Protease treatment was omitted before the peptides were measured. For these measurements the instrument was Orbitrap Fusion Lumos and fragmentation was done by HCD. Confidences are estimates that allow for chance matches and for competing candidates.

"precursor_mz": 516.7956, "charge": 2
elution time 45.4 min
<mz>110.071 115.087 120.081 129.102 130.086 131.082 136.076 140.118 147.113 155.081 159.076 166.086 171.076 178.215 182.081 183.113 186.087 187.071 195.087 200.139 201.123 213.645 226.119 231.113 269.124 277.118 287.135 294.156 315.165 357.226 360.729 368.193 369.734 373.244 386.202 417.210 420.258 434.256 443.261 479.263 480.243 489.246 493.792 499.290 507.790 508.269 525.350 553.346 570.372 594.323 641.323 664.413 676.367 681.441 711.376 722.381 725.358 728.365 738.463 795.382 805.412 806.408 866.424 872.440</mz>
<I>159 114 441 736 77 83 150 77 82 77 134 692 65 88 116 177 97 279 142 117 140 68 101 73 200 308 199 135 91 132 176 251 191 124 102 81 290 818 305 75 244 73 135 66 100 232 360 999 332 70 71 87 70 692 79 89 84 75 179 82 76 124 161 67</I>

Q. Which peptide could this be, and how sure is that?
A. RLSPVKGEF
Certainty: 99%

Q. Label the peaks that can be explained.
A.
* 166.086 = y1
* 480.243 = y4
* 676.367 = y6
* 357.226 = b3
* 553.346 = b5
* 681.441 = b6
* 738.463 = b7
* 369.734 = b7++
* 434.256 = b8++
* 277.118 = y2-H2O
* 664.413 = b6-NH3
* 360.729 = b7-H2O++
* 525.350 = a5
* 507.790 = parent-H2O++
* 159.076 = internal GE-CO
* 183.113 = internal LS-H2O
* 187.071 = internal GE
* 201.123 = internal LS
* 315.165 = internal KGE
* 120.081 = Imm-F